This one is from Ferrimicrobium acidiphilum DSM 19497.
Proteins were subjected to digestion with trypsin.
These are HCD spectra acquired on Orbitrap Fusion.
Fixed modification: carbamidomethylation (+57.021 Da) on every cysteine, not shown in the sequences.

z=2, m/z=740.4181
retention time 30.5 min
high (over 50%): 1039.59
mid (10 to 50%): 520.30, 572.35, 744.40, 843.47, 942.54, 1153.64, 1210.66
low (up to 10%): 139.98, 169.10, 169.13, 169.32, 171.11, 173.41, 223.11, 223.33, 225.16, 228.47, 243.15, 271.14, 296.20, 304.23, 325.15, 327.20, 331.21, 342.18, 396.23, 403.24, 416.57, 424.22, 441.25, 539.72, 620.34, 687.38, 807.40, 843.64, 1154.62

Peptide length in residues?
16 amino acid residues.

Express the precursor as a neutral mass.
It comes to 1478.822 Da, via (m/z − 1.00728) × 2.

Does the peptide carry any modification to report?
No modification to report.

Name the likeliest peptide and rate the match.
VAVGNPVVGDAGLVGR (confidence 0.99)

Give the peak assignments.
y3 331.21
y6 572.35
y7 687.38
y8 744.40
y9 843.47
y10 942.54
y11 1039.59
y11++ 520.30
y12 1153.64
y13 1210.66
b2 171.11
b4 327.20
b5 441.25
b5-NH3 424.22
b7-NH3 620.34
int. VGN 271.14
int. PVV 296.20
int. AVGN 342.18

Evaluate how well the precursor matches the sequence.
Computed m/z 740.4175, giving +0.8 ppm error.

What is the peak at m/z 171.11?
The annotation at m/z 171.11 is b2, which stands for the first 2 residues (VA), charge 1+.